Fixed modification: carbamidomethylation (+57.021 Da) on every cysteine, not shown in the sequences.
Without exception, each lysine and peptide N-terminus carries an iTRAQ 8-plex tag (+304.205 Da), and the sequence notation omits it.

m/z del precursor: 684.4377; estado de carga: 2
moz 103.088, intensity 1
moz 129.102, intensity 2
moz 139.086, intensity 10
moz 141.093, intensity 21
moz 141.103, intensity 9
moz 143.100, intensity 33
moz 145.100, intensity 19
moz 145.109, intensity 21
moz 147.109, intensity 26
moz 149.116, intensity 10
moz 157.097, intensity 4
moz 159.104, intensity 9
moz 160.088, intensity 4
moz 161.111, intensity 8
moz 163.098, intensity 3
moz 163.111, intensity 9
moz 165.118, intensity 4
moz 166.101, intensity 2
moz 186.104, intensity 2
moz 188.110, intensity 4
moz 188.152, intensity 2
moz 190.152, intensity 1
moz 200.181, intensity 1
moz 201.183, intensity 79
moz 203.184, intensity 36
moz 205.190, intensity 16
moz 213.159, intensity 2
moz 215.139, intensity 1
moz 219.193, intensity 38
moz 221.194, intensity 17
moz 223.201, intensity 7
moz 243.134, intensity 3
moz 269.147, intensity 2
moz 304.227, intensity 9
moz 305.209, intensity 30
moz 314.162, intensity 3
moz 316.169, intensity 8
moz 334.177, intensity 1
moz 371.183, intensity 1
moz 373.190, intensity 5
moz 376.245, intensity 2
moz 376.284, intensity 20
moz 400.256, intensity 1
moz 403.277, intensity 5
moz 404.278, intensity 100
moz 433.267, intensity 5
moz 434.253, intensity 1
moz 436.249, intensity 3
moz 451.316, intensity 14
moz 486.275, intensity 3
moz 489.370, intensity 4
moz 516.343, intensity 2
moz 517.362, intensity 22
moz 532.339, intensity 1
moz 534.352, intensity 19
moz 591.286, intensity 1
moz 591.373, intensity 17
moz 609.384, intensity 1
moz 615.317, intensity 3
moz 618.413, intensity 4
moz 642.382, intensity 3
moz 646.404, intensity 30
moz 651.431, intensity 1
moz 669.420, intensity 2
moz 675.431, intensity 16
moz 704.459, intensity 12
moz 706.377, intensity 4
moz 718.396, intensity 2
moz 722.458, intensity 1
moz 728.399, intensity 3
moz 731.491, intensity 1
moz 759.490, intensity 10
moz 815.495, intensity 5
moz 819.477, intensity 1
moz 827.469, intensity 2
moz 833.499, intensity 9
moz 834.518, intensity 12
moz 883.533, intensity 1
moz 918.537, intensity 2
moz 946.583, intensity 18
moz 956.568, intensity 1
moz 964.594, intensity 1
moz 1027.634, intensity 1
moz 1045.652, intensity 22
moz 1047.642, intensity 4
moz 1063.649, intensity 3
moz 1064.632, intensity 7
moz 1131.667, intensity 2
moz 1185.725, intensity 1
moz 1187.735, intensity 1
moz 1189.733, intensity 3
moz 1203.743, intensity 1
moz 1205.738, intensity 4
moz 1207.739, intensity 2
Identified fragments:
404.278 b(1)
305.209 intact tag
646.404 b(3)
517.362 b(2)
376.284 a(1)
534.352 y(2)-H2O
946.583 y(6)-H2O
591.373 y(3)-H2O
675.431 p-H2O^2
451.316 y(1)
704.459 y(4)-H2O
759.490 b(4)
833.499 y(5)-H2O
489.370 a(2)
618.413 a(3)
609.384 y(3)
731.491 a(4)
964.594 y(6)
Ranking: {"VIELGTK": 0.80, "none of these": 0.20}
Neutral mass: 1366.861 Da

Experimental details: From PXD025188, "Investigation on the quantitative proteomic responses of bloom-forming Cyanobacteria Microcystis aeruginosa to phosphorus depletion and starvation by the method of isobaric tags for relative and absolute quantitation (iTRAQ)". This sample is of Microcystis aeruginosa origin. Sample conditions: strain: FACHB-905; material: cells; medium: BG-11 with varied phosphorus; time: 7 days; mixed conditions: phosphorus 5.4 mg/L (2 replicates), 0.054 mg/L (3 replicates), 0 mg/L (3 replicates); fraction: SCX fraction 7. Peptides were generated by digestion with trypsin. The measurements used Q Exactive HF as the mass spectrometer and HCD for fragmentation.